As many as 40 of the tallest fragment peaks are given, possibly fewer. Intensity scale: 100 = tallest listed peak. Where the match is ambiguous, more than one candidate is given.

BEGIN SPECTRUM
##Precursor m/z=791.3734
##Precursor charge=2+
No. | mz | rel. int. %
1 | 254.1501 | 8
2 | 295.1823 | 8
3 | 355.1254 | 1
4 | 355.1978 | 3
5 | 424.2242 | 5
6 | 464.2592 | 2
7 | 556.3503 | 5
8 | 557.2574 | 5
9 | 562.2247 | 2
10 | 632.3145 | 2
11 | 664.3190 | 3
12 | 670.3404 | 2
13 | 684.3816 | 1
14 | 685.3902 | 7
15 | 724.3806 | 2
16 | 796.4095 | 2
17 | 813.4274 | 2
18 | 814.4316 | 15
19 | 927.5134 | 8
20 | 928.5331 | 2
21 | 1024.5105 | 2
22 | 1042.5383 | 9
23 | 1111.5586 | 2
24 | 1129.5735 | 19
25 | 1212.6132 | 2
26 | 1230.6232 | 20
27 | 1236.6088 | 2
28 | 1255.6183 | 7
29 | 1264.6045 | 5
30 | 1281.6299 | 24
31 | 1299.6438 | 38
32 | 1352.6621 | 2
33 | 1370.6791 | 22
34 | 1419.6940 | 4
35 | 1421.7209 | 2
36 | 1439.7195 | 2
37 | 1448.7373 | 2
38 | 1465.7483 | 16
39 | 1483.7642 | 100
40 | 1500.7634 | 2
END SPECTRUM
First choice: LAS(ph)TSDIEEK(+4)ENR(+6)
Reliability: very likely, 95%
Also possible: LAST(ph)SDIEEK(+4)ENR(+6) [long shot, 5%]
Too few site-determining ions to place the modification firmly.
Chemical formula: C54[13C]6H99[2H]4N18O29P
Monoisotopic mass: 1580.7328 Da
Precursor error: -0.4 ppm
From protein: Protein phosphatase 1 regulatory subunit 12A (PPP1R12A, O14974)
Neutral mass: 1580.732 Da
Order not fixed by the main ion series: L1-S3, N12-R13
Matched peaks under the best match: {"1299.6438": "y11-H3PO4", "1370.6791": "y12-H3PO4", "1230.6232": "y10", "1129.5735": "y9", "814.4316": "y6", "1042.5383": "y8", "295.1823": "y2", "927.5134": "y7", "254.1501": "b3-H3PO4", "685.3902": "y5", "556.3503": "y4", "424.2242": "y3", "557.2574": "b6-H3PO4", "355.1978": "b4-H3PO4", "670.3404": "b7-H3PO4", "1111.5586": "y9-H2O", "1212.6132": "y10-H2O", "464.2592": "y7 2+"}

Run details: The biological material was derived from Homo sapiens. The proteins had been digested by trypsin. Instrument for these spectra: Q Exactive HF-X. Charge deconvolution was applied to those fragments whose charge was readable.